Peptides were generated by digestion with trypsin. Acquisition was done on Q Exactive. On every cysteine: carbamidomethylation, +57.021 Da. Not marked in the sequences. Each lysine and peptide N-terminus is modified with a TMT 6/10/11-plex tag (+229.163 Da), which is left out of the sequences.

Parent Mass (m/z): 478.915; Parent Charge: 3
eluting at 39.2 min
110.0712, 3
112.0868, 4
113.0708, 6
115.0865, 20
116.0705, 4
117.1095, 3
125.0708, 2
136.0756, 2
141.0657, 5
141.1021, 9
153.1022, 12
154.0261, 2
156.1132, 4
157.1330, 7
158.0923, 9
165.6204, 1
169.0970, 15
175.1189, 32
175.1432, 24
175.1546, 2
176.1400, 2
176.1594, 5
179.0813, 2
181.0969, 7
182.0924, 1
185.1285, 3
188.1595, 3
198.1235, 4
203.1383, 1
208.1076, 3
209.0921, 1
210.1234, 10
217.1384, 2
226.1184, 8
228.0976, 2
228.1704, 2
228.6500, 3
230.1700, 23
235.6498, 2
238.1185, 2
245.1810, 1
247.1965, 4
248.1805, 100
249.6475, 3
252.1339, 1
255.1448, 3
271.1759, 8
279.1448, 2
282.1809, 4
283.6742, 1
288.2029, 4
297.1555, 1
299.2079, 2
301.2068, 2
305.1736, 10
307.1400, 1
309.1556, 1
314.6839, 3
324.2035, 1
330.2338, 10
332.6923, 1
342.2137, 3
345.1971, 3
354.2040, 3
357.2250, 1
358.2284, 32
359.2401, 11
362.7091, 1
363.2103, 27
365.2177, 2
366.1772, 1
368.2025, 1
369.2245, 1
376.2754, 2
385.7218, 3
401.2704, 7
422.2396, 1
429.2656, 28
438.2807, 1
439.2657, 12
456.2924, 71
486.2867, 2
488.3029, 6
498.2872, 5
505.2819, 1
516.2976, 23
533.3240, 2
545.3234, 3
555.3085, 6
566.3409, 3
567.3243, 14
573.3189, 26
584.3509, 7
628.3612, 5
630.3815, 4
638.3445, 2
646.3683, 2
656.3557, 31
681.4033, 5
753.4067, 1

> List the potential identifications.
QASGT[Phospho]PQPALR - 98%

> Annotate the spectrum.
[(175.1189, "y1"), (288.2029, "y2"), (359.2401, "y3"), (456.2924, "y4"), (228.6500, "y4^2"), (584.3509, "y5"), (681.4033, "y6"), (358.2284, "b1"), (429.2656, "b2"), (516.2976, "b3"), (573.3189, "b4"), (158.0923, "y1-NH3"), (271.1759, "y2-NH3"), (342.2137, "y3-NH3"), (438.2807, "y4-H2O"), (439.2657, "y4-NH3"), (567.3243, "y5-NH3"), (332.6923, "y6-NH3^2"), (498.2872, "b3-H2O"), (555.3085, "b4-H2O"), (656.3557, "b5-H3PO4"), (753.4067, "b6-H3PO4"), (330.2338, "a1"), (401.2704, "a2"), (488.3029, "a3"), (545.3234, "a4"), (141.1021, "PA-CO internal"), (157.1330, "AL-CO internal"), (169.0970, "PA internal"), (185.1285, "AL internal"), (198.1235, "PQ-CO internal"), (226.1184, "PQ internal"), (282.1809, "PAL internal"), (297.1555, "QPA internal"), (112.0868, "Imm-R-NH3"), (230.1700, "intact tag")]

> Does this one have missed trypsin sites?
It has none.

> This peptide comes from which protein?
Pleckstrin homology-like domain family B member 2 (PHLDB2, Q86SQ0), residues 400 to 410.

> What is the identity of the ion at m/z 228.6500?
Assignment for m/z 228.6500: y4^2, i.e. the last 4 residues (PALR), charge 2+.

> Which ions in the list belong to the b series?
b1, b2, b3 and b4.